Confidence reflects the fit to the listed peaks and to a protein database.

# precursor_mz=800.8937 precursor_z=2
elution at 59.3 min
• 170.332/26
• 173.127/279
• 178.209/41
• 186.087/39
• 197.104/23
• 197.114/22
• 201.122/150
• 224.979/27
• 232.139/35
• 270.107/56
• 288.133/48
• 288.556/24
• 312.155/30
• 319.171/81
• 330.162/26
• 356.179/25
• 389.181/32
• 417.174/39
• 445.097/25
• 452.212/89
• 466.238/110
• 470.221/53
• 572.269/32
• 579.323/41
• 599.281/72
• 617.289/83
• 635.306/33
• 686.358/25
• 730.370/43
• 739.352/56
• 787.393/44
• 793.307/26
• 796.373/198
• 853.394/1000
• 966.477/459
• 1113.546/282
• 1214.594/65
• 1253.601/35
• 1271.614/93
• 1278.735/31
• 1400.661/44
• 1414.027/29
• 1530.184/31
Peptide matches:
1. SLEGTFLGGC[Carbamidomethyl]IFSGR (prob. 0.99)
Molecular formula: C70H109N19O22S; Theoretical neutral mass: 1599.7715 Da; Precursor error: +0.8 ppm; Share of listed intensity explained: 83%; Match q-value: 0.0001; Species: Mycolicibacterium smegmatis; Neutral mass: 1599.773 Da; Order not shown by the fragments: S1-L2, G14-R15
Fragment matches:
173.13	a2
201.12	b2
232.14	y2
312.16	b3-H2O
319.17	y3
330.16	b3
466.24	y4
470.22	b5-H2O
579.32	y5
599.28	y11-NH3^2
617.29	b6-H2O
635.31	b6
730.37	b7-H2O
739.35	y6
787.39	b8-H2O
796.37	y7
853.39	y8
966.48	y9
1113.55	y10
1214.59	y11
1253.60	y12-H2O
1271.61	y12
1400.66	y13

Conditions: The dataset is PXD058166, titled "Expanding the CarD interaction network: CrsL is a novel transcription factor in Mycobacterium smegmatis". Sample origin: Mycolicibacterium smegmatis. Conditions of this sample: material: cells; genotype: ApeB-FLAG; treatment: anhydrotetracycline induction; dose: 10 ng/mL anhydrotetracycline; time: stationary phase (24 h); medium: Middlebrook 7H9 with 0.2% glycerol and 0.05% Tween 80; extract: anti-FLAG immunoprecipitation eluate. Enzyme: trypsin. Measured on Orbitrap Fusion Lumos (HCD).